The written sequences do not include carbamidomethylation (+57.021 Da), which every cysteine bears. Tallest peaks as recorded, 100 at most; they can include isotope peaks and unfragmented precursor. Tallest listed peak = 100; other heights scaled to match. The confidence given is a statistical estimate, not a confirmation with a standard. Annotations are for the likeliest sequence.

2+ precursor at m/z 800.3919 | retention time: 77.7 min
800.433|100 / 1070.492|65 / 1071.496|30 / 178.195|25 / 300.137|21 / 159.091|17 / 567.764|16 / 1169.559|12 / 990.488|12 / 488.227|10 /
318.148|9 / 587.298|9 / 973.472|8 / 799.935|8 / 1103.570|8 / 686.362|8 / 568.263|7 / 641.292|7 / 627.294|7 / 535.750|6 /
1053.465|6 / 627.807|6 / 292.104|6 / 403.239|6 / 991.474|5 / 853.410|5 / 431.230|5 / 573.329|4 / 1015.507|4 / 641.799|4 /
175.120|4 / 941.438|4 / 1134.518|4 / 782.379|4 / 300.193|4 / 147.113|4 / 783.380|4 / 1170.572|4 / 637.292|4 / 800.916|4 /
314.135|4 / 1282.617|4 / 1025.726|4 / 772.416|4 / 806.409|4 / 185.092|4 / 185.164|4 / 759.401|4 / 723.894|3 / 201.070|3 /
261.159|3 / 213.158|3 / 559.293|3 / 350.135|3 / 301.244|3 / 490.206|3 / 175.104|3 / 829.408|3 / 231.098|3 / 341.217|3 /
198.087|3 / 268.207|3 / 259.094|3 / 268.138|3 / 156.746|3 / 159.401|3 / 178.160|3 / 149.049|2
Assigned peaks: 175.12 y1 +R | 1070.49 y9 | 535.75 y9++ | 1169.56 y10 +V | 318.15 b3 +MSV | 431.23 b4 +I | 1053.47 y9-NH3 | 201.07 b2-H2O | 300.14 b3-H2O | 403.24 a4 | 300.19 int. SVI | 1071.50 y9 isotope | 1170.57 y10 isotope
Candidates:
* MSVIVPGMNMVHER, probability 0.90
Chemical formula: C67H114N20O19S3 | Theoretical neutral mass: 1598.7731 Da | Measured neutral mass: 1598.769 Da | Stretches of unproven order: M1-V3, P6-E13

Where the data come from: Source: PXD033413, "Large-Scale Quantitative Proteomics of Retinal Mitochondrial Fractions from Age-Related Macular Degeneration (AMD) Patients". Species: Homo sapiens. Experimental condition: material: retinal pigment epithelium, organelle-enriched fraction; clinical group: no AMD (Minnesota Grading System stage 1). The proteins had been digested by trypsin. Which instrument? Orbitrap Fusion Lumos.